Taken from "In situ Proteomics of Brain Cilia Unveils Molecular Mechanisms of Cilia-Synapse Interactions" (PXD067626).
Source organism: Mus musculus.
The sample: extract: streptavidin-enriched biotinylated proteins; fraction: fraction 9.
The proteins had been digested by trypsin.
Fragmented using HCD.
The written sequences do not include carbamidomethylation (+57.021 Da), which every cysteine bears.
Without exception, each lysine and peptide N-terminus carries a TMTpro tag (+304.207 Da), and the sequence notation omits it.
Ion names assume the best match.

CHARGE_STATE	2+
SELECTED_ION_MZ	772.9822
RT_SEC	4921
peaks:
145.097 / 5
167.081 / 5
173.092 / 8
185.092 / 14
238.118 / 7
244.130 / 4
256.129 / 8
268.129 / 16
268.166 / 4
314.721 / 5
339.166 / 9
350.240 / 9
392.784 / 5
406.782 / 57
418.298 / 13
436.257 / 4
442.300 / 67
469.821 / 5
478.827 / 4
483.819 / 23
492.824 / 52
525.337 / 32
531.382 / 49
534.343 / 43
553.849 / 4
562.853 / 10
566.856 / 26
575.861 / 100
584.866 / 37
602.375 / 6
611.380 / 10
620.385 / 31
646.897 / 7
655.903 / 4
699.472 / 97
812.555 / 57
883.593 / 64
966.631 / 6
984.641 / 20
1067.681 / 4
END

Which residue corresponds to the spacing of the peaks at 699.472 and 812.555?
The gap amounts to 113.083; the matching residue is leucine or isoleucine (L/I) at residue mass 113.084.

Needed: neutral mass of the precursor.
Neutral mass: 1543.950 Da; formula: (m/z − 1.00728) × 2.

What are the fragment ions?
- b1, 418.298
- b2, 531.382
- b4, 699.472
- b5, 812.555
- b6, 883.593
- b7, 984.641
- b7-H2O, 966.631
- b8-H2O, 1067.681
- internal TAA, 244.130

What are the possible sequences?
IIPAIATTTAAVV
Probability: 0.99
Other possibilities: nothing close

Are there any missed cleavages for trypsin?
There are none.

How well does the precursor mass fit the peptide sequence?
Theoretical m/z 772.9828; mass error -0.7 ppm.

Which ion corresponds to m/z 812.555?
It is b5 at m/z 812.555: the first 5 residues (IIPAI), charge 1+.